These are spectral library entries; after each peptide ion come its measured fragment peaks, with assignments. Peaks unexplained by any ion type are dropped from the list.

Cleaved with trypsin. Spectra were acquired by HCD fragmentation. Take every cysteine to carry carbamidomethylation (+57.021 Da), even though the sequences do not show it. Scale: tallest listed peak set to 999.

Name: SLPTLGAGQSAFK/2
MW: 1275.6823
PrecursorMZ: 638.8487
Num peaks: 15
101.0712 277 imm. Q
120.0808 842 imm. F
129.1022 999 y1-H2O
130.0862 438 y1-NH3
147.1126 519 y1
173.1282 809 a2
183.1120 125 b2-H2O
186.0871 124 internal-GAG
201.1231 277 b2
294.1801 211 y2
365.2180 76 y3
452.2526 179 y4
765.3892 345 y8
878.4697 179 y9
979.5267 123 y10
Assignment confidence: 0.99